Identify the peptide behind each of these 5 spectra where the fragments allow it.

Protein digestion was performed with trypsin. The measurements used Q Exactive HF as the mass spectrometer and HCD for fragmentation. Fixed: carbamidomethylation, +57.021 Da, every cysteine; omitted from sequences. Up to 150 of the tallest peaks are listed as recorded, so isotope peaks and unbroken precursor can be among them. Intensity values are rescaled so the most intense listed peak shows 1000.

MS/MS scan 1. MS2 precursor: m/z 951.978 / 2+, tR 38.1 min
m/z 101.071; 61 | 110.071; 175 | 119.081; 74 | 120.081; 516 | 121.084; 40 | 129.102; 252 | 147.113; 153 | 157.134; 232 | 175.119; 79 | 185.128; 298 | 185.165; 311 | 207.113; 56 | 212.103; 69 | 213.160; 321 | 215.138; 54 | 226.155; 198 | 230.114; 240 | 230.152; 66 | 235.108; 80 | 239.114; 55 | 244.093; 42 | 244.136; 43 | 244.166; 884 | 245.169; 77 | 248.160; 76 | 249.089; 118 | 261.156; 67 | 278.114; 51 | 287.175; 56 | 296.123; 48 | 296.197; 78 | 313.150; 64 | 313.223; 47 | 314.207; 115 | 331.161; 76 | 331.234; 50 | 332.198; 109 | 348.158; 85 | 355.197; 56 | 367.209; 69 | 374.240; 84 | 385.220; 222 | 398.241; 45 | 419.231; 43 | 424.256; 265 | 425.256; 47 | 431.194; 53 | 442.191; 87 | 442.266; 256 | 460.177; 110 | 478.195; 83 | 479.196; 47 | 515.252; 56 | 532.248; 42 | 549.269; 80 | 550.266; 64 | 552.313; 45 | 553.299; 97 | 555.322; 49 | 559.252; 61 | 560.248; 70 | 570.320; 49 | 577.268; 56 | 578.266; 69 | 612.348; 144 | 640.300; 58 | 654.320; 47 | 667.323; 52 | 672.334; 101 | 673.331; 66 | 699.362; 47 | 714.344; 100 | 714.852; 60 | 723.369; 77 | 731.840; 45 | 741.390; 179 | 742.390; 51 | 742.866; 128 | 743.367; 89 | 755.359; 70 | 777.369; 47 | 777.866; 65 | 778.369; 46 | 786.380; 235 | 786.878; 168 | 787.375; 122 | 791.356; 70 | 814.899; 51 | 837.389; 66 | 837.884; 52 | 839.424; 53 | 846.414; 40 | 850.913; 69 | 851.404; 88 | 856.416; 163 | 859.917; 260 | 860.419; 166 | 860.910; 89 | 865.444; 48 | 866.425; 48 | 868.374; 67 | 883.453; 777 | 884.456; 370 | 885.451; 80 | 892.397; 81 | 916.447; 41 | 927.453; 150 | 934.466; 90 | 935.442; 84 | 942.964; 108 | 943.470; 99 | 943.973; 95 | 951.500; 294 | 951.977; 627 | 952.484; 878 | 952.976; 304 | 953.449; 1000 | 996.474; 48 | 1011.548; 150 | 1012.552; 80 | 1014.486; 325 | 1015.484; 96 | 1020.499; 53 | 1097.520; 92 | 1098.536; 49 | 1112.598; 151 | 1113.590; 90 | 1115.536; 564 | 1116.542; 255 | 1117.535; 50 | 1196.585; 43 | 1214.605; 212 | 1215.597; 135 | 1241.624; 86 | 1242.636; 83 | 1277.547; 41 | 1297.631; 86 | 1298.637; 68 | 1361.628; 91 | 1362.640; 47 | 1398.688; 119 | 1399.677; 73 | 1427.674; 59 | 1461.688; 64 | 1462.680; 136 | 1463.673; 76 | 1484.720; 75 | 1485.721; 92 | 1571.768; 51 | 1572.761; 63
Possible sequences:
1. ALFSGGEETKPTEQP[Oxidation]APK (tentative, 40%)
2. ALFSGGEETKP[Oxidation]TEQPAPK (speculative, 35%)
Positional isomers that this scan does not fully resolve.
Identified fragments for the leading candidate:
ion	m/z
imm(Q)	101.071
imm(F)	120.081
imm(F) isotope	121.084
y1-H2O	129.102
y1	147.113
a2	157.134
b2	185.128
y2-H2O	226.155
int GGE	244.093
y2	244.166
y2 isotope	245.169
int QP[Oxidation]A	313.150
b3	332.198
b4	419.231
int EQP[Oxidation]A	442.191
y14 2+	742.866
y14 2+ isotope	743.367
y15-H2O 2+	777.369
y15-NH3 2+	777.866
y15-NH3 2+ isotope	778.369
y15 2+	786.380
y15 2+ isotope	786.878
y15 2+ 2nd isotope	787.375
b8	791.356
y16-H2O 2+	850.913
y16-NH3 2+	851.404
y16 2+	859.917
y16 2+ isotope	860.419
y8-H2O	865.444
y8-NH3	866.425
y8	883.453
y8 isotope	884.456
y8 2nd isotope	885.451
b9	892.397
y17 2+	916.447
precursor-H2O 2+	942.964
precursor-H2O 2+ isotope	943.470
precursor-H2O 2+ 2nd isotope	943.973
precursor 2+	951.977
precursor 2+ isotope	952.484
y9	1011.548
y9 isotope	1012.552
b10	1020.499
y10	1112.598
y11	1241.624
y11 isotope	1242.636
y14	1484.720
y14 isotope	1485.721
y15	1571.768
y15 isotope	1572.761

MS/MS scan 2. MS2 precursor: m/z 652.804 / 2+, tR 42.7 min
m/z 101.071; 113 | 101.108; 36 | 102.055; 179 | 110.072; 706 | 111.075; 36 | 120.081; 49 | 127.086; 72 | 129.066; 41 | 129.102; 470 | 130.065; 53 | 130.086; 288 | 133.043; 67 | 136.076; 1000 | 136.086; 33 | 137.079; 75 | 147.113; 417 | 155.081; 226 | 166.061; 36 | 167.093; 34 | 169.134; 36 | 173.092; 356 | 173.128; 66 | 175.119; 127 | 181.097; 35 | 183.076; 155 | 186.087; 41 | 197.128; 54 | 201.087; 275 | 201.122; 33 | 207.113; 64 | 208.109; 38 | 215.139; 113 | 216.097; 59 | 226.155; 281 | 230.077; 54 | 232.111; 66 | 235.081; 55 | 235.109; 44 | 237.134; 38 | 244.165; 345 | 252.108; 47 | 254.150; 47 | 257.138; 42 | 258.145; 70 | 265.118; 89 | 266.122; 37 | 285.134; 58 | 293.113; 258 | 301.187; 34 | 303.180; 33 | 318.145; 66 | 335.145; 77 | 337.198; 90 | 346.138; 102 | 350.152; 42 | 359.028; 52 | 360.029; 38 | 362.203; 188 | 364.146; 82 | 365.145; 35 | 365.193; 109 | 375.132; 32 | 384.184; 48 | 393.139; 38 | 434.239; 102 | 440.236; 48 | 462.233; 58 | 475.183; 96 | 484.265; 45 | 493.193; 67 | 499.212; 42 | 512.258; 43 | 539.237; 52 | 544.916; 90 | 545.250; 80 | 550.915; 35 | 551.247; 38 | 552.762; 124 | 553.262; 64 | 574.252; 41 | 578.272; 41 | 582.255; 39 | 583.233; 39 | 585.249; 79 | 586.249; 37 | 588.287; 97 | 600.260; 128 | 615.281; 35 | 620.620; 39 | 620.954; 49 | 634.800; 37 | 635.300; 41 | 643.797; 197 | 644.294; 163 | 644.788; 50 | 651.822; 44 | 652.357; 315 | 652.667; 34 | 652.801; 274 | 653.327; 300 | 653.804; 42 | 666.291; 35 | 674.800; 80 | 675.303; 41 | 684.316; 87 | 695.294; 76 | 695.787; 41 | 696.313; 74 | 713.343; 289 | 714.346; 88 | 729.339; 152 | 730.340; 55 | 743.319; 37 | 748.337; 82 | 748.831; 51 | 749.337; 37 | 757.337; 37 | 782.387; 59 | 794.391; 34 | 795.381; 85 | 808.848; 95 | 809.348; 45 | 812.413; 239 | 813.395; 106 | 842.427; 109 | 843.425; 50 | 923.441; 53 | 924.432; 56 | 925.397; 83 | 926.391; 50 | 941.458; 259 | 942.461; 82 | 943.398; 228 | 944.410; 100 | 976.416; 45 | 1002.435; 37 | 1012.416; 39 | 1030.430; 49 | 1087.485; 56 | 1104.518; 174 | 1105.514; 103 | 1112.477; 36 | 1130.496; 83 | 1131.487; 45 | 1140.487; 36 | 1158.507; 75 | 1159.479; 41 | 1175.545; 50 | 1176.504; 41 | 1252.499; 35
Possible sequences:
1. EAYEVLTDSQK plus a sodium ion in place of a proton (+21.982 Da), site not determined (good, 90%)
Identified fragments:
ion	m/z
imm(Q)	101.071
imm(K)	101.108
a1	102.055
y1-H2O	129.102
y1-NH3	130.086
imm(Y)	136.076
imm(Y) isotope	137.079
y1	147.113
a2	173.092
b2-H2O	183.076
int LT-H2O	197.128
b2	201.087
int AY-CO	207.113
int LT	215.139
int SQ	216.097
int AY	235.109
y2-NH3	258.145
int YE-CO	265.118
int YE-CO isotope	266.122
int YE	293.113
b3-H2O	346.138
y3	362.203
b3	364.146
b4-H2O	475.183
b4	493.193
y4	499.212
y9 2+	552.762
y9 2+ isotope	553.262
b5-H2O	574.252
y5-H2O	582.255
y5-NH3	583.233
y10 2+	588.287
y5	600.260
precursor-H2O 2+	643.797
precursor-H2O 2+ isotope	644.294
precursor 2+	652.801
y6-NH3	696.313
y6	713.343
y6 isotope	714.346
y7-NH3	795.381
y7	812.413
y8-H2O	923.441
y8-NH3	924.432
b8-H2O	925.397
y8	941.458
y8 isotope	942.461
b8	943.398
b8 isotope	944.410
a9	1002.435
b9-H2O	1012.416
b9	1030.430
y9-NH3	1087.485
y9	1104.518
y9 isotope	1105.514
b10-H2O	1140.487
y10	1175.545

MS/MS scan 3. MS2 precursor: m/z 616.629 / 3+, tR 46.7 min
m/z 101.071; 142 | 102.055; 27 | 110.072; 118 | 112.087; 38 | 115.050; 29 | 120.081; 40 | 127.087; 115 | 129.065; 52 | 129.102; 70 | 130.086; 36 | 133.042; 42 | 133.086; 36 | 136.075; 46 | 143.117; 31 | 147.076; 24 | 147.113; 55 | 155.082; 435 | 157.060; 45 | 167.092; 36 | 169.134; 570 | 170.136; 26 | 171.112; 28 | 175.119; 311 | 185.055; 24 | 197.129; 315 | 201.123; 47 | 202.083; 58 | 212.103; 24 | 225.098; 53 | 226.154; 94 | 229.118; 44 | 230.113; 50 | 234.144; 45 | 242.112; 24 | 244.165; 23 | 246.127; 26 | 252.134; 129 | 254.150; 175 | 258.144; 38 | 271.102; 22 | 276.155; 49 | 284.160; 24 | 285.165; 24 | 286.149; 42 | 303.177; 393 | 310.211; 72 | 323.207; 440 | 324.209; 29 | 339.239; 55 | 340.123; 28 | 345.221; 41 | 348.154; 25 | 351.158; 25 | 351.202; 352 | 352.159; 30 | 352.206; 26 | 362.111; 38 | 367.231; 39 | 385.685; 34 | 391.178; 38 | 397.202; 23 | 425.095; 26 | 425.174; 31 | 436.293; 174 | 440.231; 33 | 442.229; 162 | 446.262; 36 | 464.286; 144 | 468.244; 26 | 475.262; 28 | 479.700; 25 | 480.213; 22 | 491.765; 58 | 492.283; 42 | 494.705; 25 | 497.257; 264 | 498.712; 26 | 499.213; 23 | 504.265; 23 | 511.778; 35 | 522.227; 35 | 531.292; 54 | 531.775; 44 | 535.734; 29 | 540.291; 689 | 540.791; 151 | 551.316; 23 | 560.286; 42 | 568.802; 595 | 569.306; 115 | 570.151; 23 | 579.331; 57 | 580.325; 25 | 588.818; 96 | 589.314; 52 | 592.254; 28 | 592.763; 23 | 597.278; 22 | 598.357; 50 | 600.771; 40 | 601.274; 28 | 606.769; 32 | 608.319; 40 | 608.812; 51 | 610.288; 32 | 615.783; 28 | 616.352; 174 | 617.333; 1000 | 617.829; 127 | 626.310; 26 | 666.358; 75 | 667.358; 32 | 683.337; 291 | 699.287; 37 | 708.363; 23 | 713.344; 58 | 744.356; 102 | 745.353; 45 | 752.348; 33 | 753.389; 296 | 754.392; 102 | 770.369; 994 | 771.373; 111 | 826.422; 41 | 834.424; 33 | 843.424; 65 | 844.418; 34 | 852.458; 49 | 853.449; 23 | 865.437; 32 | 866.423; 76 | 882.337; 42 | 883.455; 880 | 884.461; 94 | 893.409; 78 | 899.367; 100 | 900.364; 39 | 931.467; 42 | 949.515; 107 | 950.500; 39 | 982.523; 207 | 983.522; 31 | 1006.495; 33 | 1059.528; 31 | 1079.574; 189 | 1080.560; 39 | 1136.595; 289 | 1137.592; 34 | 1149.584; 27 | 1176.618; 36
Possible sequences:
1. SNCISHAEPVSSSFAVR (good, 90%)
Formula: C77H122N24O27S
Backbone bonds with an ion: 10 of 16
Order taken from the database: S1-N2, I4-H6, A7-E8, S13-F14, A15-V16
Identified fragments:
ion	m/z
imm(E)	102.055
imm(H)	110.072
imm(R-NH3)	112.087
imm(F)	120.081
imm(C(cam))	133.042
y1	175.119
b2-NH3	185.055
b2	202.083
y3	345.221
b3	362.111
y9 2+	475.262
b9 2+	498.712
b9 2+ isotope	499.213
y5	579.331
y6	666.358
y6 isotope	667.358
b6	699.287
y7	753.389
y7 isotope	754.392
y8	852.458
b8-NH3	882.337
b8	899.367
b8 isotope	900.364
y9	949.515
y11	1149.584

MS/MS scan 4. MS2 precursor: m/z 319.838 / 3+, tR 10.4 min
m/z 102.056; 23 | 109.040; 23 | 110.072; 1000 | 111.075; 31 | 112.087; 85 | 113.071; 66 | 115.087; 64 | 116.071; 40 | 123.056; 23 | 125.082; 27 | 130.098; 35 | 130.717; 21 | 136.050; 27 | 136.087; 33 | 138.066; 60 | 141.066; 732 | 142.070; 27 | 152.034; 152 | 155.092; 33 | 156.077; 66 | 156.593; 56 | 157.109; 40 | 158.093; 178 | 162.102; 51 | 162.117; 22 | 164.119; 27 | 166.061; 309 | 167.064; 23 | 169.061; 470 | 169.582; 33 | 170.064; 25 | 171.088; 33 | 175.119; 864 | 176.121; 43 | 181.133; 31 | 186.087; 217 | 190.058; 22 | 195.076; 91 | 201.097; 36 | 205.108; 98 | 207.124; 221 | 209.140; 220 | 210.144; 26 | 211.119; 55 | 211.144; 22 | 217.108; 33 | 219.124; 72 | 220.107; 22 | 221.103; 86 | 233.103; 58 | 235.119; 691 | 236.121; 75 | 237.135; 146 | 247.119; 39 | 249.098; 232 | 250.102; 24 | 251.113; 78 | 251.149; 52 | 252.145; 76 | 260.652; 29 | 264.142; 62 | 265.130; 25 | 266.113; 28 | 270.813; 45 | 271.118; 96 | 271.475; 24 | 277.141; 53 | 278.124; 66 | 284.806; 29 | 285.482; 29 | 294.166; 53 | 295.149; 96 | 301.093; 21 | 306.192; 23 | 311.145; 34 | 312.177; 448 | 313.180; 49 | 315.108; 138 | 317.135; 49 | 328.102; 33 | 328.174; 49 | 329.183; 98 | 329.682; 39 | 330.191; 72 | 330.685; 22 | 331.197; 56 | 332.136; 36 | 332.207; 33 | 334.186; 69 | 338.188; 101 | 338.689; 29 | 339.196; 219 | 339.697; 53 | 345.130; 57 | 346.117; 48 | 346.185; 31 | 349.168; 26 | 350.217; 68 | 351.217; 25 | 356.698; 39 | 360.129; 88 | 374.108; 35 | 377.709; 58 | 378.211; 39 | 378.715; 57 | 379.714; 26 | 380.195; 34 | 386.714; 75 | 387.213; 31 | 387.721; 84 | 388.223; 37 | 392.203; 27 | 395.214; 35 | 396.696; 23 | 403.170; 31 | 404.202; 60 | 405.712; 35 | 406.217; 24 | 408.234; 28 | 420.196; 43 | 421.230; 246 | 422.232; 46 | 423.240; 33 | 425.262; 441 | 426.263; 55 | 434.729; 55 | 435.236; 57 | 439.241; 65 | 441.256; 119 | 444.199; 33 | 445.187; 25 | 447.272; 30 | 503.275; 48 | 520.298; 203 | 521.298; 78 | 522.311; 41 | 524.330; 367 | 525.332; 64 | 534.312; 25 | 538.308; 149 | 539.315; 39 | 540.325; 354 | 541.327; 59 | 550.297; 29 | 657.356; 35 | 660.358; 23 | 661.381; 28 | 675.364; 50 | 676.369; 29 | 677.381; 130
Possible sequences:
1. DIAHVVM[Oxidation]R via the M+1 peak (good, 85%)
Formula: C40H69N13O12S
Backbone bonds with an ion: 4 of 7
Order taken from the database: D1-A3, V6-M7
Identified fragments:
ion	m/z
imm(H)	110.072
imm(H) isotope	111.075
imm(R-NH3)	112.087
y1-H2O	157.109
y1-NH3	158.093
y1	175.119
y1 isotope	176.121
y3 2+	211.119
y4 2+	260.652
y5 2+	329.183
y5 2+ isotope	329.682
int VVM[Oxidation]	346.185
y3-NH3	404.202
y3	421.230
y3 isotope	422.232
y4-NH3	503.275
y4	520.298
y4 isotope	521.298
y5	657.356

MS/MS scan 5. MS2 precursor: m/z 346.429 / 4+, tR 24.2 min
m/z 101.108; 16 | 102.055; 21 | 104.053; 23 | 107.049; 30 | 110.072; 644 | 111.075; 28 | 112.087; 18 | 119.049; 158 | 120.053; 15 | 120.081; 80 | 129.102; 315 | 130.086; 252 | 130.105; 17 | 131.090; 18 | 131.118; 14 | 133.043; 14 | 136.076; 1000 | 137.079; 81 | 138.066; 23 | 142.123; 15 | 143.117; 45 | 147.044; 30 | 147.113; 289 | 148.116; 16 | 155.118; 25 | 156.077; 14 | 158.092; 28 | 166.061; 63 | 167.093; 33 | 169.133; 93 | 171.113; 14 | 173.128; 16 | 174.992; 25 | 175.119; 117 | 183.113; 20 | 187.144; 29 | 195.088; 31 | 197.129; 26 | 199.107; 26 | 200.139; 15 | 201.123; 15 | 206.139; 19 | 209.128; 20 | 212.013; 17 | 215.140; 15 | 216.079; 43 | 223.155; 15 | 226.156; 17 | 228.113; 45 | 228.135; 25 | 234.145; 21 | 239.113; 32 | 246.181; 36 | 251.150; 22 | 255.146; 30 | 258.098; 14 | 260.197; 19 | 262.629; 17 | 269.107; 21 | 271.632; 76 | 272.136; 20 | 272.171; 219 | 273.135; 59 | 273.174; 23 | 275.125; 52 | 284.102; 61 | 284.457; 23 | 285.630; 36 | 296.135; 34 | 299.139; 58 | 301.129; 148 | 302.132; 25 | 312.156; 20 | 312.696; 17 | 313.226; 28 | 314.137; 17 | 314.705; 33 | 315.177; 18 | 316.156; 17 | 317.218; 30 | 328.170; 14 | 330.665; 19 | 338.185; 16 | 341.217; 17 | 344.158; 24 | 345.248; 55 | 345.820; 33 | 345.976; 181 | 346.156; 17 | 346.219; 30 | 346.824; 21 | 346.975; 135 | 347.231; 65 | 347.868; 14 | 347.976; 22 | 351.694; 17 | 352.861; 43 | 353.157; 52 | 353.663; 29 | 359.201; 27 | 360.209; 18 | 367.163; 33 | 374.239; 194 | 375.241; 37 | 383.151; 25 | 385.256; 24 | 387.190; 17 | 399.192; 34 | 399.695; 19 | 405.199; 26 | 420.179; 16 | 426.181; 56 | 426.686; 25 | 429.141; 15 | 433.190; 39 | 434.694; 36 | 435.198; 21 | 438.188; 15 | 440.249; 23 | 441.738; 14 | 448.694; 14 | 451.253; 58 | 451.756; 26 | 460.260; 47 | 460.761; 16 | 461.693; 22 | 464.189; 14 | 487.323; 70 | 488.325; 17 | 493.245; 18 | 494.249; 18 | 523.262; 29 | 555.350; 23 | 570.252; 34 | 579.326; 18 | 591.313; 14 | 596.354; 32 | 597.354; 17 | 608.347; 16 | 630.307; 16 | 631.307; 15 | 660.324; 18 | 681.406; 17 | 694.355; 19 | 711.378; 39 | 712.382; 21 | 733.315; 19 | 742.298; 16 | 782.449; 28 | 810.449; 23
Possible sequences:
1. YYHHTGHIGGIK (firm, 99%)
Formula: C64H91N19O16
Backbone bonds with an ion: 10 of 11
Order taken from the database: none
Identified fragments:
ion	m/z
imm(K)	101.108
imm(H)	110.072
imm(H) isotope	111.075
y1-H2O	129.102
y1-NH3	130.086
y1-H2O isotope	130.105
y1-NH3 isotope	131.090
imm(Y)	136.076
imm(Y) isotope	137.079
int IG-CO	143.117
y1	147.113
y1 isotope	148.116
int GH-CO	167.093
int IG	171.113
int GH	195.088
int HI-CO	223.155
int IGG	228.135
int HT	239.113
int HI	251.150
y2	260.197
int HH	275.125
int HTG	296.135
a2	299.139
b4 2+	301.129
y6 2+	312.696
y3	317.218
int IGGI	341.217
y10 3+	352.861
y4	374.239
y4 isotope	375.241
int HHTG	433.190
int YHH	438.188
b7 2+	448.694
y9-H2O 2+	451.253
y9-H2O 2+ isotope	451.756
y9 2+	460.260
y9 2+ isotope	460.761
b3	464.189
y5	487.323
y5 isotope	488.325
y7	681.406
y8	782.449